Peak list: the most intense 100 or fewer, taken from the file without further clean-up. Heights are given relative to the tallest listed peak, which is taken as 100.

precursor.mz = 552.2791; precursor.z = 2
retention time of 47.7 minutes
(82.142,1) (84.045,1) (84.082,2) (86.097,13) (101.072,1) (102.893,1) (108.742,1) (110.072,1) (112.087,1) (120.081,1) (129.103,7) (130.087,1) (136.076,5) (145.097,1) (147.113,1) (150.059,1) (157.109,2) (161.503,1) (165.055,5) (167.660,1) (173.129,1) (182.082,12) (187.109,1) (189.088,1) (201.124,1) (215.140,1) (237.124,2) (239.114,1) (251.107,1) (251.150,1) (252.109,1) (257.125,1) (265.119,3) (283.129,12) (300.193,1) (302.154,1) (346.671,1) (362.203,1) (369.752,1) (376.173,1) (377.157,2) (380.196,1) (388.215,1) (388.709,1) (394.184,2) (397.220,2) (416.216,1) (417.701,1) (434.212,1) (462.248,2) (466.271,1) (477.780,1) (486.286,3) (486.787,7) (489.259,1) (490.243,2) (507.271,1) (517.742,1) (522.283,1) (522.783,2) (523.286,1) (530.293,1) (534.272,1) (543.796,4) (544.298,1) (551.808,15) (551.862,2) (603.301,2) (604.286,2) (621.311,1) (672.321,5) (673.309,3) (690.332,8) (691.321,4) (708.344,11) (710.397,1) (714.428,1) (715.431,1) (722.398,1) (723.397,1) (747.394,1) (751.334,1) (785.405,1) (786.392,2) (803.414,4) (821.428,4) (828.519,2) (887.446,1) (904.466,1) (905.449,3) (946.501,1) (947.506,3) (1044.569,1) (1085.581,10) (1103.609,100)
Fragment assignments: 84.05 immonium Q-NH3 | 86.10 immonium L/I | 101.07 a1 | 110.07 immonium H | 136.08 immonium Y | 182.08 y1 | 239.11 b2-H2O | 257.13 b2 | 265.12 y2-H2O | 283.13 y2 | 302.15 b5-H2O++ | 376.17 b3-H2O | 377.16 b3-NH3 | 394.18 b3 | 416.22 internal NSLT | 489.26 b4-H2O | 490.24 b4-NH3 | 507.27 b4 | 603.30 b5-H2O | 604.29 b5-NH3 | 621.31 b5 | 690.33 b6-H2O | 691.32 b6-NH3 | 708.34 b6 | 803.41 b7-H2O | 821.43 b7 | 904.47 b8-H2O | 905.45 b8-NH3
Candidate peptides: {"QQHINSLTY": 0.99}
PTMs: none; Share of listed intensity explained: 32%; Backbone bonds with an ion: 7 of 8; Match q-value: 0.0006; Organism: Homo sapiens

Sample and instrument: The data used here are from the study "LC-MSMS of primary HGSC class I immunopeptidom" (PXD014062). Derived from Homo sapiens. The peptides were analyzed without enzymatic digestion. Data were collected on Q Exactive HF.